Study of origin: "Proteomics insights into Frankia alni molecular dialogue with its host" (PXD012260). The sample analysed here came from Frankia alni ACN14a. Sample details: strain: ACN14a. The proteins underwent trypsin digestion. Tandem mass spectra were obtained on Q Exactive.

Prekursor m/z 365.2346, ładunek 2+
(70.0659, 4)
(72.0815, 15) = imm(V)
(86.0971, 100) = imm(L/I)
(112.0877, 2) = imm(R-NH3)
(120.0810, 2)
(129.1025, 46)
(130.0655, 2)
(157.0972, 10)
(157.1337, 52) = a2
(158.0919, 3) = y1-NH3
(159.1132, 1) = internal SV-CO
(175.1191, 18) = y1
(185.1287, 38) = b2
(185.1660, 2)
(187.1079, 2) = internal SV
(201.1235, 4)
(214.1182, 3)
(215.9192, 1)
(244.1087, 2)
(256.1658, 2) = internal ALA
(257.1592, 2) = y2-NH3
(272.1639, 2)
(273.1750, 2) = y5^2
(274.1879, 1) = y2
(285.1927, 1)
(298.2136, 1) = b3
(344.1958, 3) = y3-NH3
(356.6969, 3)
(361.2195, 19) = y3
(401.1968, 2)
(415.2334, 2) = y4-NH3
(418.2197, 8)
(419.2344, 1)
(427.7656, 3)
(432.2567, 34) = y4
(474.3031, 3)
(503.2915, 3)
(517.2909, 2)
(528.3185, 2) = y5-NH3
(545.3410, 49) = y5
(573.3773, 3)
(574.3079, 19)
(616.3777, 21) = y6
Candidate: LALASVR (almost certain, 99%)
Mods: none; Error: +0.2 ppm; Bond coverage: 6 of 6; Precursor neutral mass: 728.455 Da; Order not fixed by the main ion series: none
Probable second peptide in the scan: GVGVGWR [z=2] - 157.0972 is b2, 214.1182 is b3, 418.2197 is y3, 517.2909 is y4, 574.3079 is y5